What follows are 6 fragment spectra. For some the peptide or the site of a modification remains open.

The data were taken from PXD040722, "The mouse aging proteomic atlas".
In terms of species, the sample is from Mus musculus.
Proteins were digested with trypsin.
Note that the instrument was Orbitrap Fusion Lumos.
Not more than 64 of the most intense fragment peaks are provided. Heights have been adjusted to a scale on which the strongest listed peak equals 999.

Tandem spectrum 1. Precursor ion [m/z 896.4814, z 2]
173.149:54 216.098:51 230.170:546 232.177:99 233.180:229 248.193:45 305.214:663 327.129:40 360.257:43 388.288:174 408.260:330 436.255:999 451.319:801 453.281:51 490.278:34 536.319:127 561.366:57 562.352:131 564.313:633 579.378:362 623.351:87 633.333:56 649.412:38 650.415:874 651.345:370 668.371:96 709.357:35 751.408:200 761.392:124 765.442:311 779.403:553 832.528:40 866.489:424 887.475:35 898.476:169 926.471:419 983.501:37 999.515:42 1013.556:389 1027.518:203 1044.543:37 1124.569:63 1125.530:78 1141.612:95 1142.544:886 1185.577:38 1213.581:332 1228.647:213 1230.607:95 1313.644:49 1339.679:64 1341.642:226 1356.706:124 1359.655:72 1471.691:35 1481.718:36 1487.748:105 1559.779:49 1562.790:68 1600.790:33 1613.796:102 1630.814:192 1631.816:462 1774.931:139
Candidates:
- (+304.21)-MQSQFTDAQK(+304.21) (99%)
Species: Mus musculus
Peak labels:
173.149 54 n/a
216.098 51 int(QS)
230.170 546 n/a
232.177 99 n/a
233.180 229 n/a
248.193 45 n/a
305.214 663 intact tag
327.129 40 n/a
360.257 43 n/a
388.288 174 n/a
408.260 330 a1+
436.255 999 b1+
451.319 801 y1+
453.281 51 n/a
490.278 34 n/a
536.319 127 a2+
561.366 57 y2-H2O+
562.352 131 y2-NH3+
564.313 633 b2+
579.378 362 y2+
623.351 87 a3+
633.333 56 b3-H2O+
649.412 38 n/a
650.415 874 y3+
651.345 370 b3+
668.371 96 n/a
709.357 35 n/a
751.408 200 a4+
761.392 124 b4-H2O+
765.442 311 y4+
779.403 553 b4+
832.528 40 n/a
866.489 424 y5+
887.475 35 precursor-H2O++
898.476 169 a5+
926.471 419 b5+
983.501 37 n/a
999.515 42 n/a
1013.556 389 y6+
1027.518 203 b6+
1044.543 37 n/a
1124.569 63 n/a
1125.530 78 n/a
1141.612 95 y7+
1142.544 886 b7+
1185.577 38 n/a
1213.581 332 b8+
1228.647 213 y8+
1230.607 95 n/a
1313.644 49 a9+
1339.679 64 y9-NH3+
1341.642 226 b9+
1356.706 124 y9+
1359.655 72 n/a
1471.691 35 n/a
1481.718 36 n/a
1487.748 105 n/a
1559.779 49 n/a
1562.790 68 n/a
1600.790 33 n/a
1613.796 102 n/a
1630.814 192 n/a
1631.816 462 n/a
1774.931 139 n/a

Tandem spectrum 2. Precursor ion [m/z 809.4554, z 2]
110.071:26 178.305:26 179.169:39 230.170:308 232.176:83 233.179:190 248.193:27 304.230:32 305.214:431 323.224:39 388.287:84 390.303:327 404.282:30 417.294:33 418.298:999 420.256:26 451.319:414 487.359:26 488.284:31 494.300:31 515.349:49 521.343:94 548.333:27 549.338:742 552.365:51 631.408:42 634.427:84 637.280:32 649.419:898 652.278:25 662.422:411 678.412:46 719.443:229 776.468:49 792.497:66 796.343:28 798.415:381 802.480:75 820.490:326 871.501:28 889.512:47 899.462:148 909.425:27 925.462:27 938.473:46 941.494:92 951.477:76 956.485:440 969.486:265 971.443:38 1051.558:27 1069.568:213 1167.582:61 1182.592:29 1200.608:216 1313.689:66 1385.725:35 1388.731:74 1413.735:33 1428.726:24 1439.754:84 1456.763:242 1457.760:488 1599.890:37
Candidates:
- [+304.2071]-LMLGTC[+45.9877]PTK[+304.2071] (90%)
Species: Mus musculus
Peak labels:
110.071 26 n/a
178.305 26 n/a
179.169 39 n/a
230.170 308 n/a
232.176 83 n/a
233.179 190 n/a
248.193 27 n/a
304.230 32 n/a
305.214 431 intact tag
323.224 39 n/a
388.287 84 n/a
390.303 327 a1+
404.282 30 n/a
417.294 33 n/a
418.298 999 b1+
420.256 26 n/a
451.319 414 y1+
487.359 26 n/a
488.284 31 n/a
494.300 31 n/a
515.349 49 n/a
521.343 94 a2+
548.333 27 n/a
549.338 742 b2+
552.365 51 y2+
631.408 42 y3-H2O+
634.427 84 a3+
637.280 32 n/a
649.419 898 y3+
652.278 25 n/a
662.422 411 b3+
678.412 46 n/a
719.443 229 b4+
776.468 49 n/a
792.497 66 a5+
796.343 28 n/a
798.415 381 y4+
802.480 75 b5-H2O+
820.490 326 b5+
871.501 28 n/a
889.512 47 n/a
899.462 148 y5+
909.425 27 n/a
925.462 27 n/a
938.473 46 y6-H2O+
941.494 92 a6+
951.477 76 b6-H2O+
956.485 440 y6+
969.486 265 b6+
971.443 38 n/a
1051.558 27 y7-H2O+
1069.568 213 y7+
1167.582 61 b8+
1182.592 29 y8-H2O+
1200.608 216 y8+
1313.689 66 n/a
1385.725 35 n/a
1388.731 74 n/a
1413.735 33 n/a
1428.726 24 n/a
1439.754 84 n/a
1456.763 242 n/a
1457.760 488 n/a
1599.890 37 n/a

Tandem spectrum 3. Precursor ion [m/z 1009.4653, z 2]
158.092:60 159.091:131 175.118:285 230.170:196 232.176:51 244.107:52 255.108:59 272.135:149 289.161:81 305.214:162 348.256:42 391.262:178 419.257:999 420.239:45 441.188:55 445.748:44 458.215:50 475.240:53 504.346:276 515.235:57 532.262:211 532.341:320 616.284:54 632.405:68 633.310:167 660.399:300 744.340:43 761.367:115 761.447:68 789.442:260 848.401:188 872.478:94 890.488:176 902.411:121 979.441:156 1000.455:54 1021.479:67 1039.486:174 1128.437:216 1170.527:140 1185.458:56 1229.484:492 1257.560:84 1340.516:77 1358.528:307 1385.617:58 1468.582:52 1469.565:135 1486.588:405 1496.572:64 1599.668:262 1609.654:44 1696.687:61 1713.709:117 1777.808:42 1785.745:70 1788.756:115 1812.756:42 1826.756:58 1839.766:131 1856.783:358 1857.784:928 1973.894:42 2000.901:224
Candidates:
- [+304.2071]-NIQETC[+45.9877]MSQTGWNR (90%)
Species: Mus musculus
Peak labels:
158.092 60 y1-NH3+
159.091 131 immonium W
175.118 285 y1+
230.170 196 n/a
232.176 51 n/a
244.107 52 int(GW)
255.108 59 n/a
272.135 149 y2-NH3+
289.161 81 y2+
305.214 162 intact tag
348.256 42 n/a
391.262 178 a1+
419.257 999 b1+
420.239 45 n/a
441.188 55 n/a
445.748 44 n/a
458.215 50 y3-NH3+
475.240 53 y3+
504.346 276 a2+
515.235 57 y4-NH3+
532.262 211 y4+
532.341 320 b2+
616.284 54 y5-NH3+
632.405 68 a3+
633.310 167 y5+
660.399 300 b3+
744.340 43 y6-NH3+
761.367 115 y6+
761.447 68 a4+
789.442 260 b4+
848.401 188 y7+
872.478 94 b5-H2O+
890.488 176 b5+
902.411 121 n/a
979.441 156 y8+
1000.455 54 precursor-H2O++
1021.479 67 b6-H2O+
1039.486 174 b6+
1128.437 216 y9+
1170.527 140 b7+
1185.458 56 n/a
1229.484 492 y10+
1257.560 84 b8+
1340.516 77 y11-H2O+
1358.528 307 y11+
1385.617 58 b9+
1468.582 52 y12-H2O+
1469.565 135 y12-NH3+
1486.588 405 y12+
1496.572 64 n/a
1599.668 262 y13+
1609.654 44 n/a
1696.687 61 n/a
1713.709 117 n/a
1777.808 42 n/a
1785.745 70 n/a
1788.756 115 n/a
1812.756 42 n/a
1826.756 58 n/a
1839.766 131 n/a
1856.783 358 n/a
1857.784 928 n/a
1973.894 42 n/a
2000.901 224 n/a

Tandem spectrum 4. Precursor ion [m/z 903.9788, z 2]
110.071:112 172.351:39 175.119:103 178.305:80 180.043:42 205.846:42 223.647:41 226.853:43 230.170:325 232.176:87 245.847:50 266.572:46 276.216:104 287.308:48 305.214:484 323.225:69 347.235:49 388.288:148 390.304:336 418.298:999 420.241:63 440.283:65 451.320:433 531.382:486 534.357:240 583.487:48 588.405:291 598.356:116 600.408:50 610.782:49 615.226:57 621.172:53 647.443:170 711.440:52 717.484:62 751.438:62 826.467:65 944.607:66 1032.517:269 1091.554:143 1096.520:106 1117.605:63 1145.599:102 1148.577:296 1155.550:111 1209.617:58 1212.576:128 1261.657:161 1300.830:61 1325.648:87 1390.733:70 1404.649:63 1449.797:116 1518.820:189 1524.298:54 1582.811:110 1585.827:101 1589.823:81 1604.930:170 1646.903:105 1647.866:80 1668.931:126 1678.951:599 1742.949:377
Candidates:
- [+304.2071]-LLGPC[+45.9877]M[+15.9949]DIM[+15.9949]K[+304.2071] (90%)
Species: Mus musculus
Peak labels:
110.071 112 n/a
172.351 39 n/a
175.119 103 n/a
178.305 80 n/a
180.043 42 n/a
205.846 42 n/a
223.647 41 n/a
226.853 43 n/a
230.170 325 n/a
232.176 87 n/a
245.847 50 n/a
266.572 46 n/a
276.216 104 n/a
287.308 48 n/a
305.214 484 intact tag
323.225 69 n/a
347.235 49 n/a
388.288 148 n/a
390.304 336 a1+
418.298 999 b1+
420.241 63 n/a
440.283 65 n/a
451.320 433 y1+
531.382 486 b2+
534.357 240 y2-CH4SO+
583.487 48 n/a
588.405 291 b3+
598.356 116 y2+
600.408 50 n/a
610.782 49 n/a
615.226 57 n/a
621.172 53 n/a
647.443 170 y3-CH4SO+
711.440 52 y3+
717.484 62 n/a
751.438 62 n/a
826.467 65 y4+
944.607 66 n/a
1032.517 269 b7-CH4SO+
1091.554 143 n/a
1096.520 106 b7+
1117.605 63 n/a
1145.599 102 b8-CH4SO+
1148.577 296 n/a
1155.550 111 y7-CH4SO+
1209.617 58 n/a
1212.576 128 y8-CH4SO+
1261.657 161 n/a
1300.830 61 n/a
1325.648 87 n/a
1390.733 70 n/a
1404.649 63 n/a
1449.797 116 n/a
1518.820 189 n/a
1524.298 54 n/a
1582.811 110 n/a
1585.827 101 n/a
1589.823 81 n/a
1604.930 170 n/a
1646.903 105 n/a
1647.866 80 n/a
1668.931 126 n/a
1678.951 599 n/a
1742.949 377 n/a

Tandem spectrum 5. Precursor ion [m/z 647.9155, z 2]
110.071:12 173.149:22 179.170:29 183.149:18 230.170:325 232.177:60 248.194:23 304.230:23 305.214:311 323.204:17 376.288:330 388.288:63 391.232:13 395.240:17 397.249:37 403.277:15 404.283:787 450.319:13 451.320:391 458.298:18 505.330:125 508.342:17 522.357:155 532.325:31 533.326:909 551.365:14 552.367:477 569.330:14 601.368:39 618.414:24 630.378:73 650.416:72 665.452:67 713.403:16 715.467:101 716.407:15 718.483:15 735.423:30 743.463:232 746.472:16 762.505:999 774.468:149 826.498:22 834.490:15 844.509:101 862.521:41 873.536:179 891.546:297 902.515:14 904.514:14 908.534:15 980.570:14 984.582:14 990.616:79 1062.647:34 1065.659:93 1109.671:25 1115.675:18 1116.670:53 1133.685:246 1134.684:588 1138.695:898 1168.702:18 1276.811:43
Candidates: unassigned

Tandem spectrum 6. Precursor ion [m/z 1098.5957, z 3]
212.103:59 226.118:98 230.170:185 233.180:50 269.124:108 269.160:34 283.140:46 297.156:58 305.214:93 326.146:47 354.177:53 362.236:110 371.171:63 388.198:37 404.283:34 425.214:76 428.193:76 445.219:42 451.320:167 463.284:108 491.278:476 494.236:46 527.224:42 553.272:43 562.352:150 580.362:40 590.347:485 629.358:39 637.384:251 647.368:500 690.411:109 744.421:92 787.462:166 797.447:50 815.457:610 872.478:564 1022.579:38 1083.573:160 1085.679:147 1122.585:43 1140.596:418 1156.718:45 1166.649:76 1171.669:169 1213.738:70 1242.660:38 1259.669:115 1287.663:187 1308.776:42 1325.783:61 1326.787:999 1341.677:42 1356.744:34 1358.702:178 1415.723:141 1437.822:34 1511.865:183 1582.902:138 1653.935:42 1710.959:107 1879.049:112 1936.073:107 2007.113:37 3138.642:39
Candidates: unidentified